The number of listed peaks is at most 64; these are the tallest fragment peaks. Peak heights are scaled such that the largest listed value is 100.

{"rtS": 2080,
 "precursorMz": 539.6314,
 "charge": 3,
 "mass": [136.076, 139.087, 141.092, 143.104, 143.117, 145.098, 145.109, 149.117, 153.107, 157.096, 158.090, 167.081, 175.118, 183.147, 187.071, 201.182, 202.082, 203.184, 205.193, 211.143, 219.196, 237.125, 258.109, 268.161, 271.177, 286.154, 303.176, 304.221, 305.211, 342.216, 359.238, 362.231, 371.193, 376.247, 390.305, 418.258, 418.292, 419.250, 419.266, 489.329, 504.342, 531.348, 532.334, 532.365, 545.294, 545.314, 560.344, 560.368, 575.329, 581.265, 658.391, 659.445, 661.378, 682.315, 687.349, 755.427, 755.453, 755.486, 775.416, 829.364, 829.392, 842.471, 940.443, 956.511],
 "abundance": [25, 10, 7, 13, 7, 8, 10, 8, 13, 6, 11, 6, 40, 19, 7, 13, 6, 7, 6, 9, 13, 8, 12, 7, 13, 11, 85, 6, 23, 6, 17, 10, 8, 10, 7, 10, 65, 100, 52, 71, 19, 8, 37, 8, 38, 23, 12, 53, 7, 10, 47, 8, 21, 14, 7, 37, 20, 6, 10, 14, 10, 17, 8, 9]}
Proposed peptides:
  [iTRAQ8plex]-NLENSPLGEALR | firm
Mods: an iTRAQ 8-plex tag on the N-terminus; Formula: C62[13C]7H117N20[15N]O23; Monoisotopic mass: 1615.8836 Da; Protein's organism: Felis catus
Fragment matches: 158.09 is y1-NH3; 175.12 is y1; 271.18 is y2-NH3; 305.21 is intact tag; 342.22 is y3-NH3; 359.24 is y3; 371.19 is internal LGEA; 419.25 is b1; 504.34 is a2; 532.33 is b2; 545.29 is y5; 658.39 is y6; 661.38 is b3; 755.45 is y7; 775.42 is b4; 842.47 is y8; 956.51 is y9

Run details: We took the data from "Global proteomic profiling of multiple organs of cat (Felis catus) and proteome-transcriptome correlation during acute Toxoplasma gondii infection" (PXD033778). organism=Felis catus. Conditions of this sample: time: 7 days post-infection. The protease here was trypsin. Analysis was carried out on TripleTOF 5600.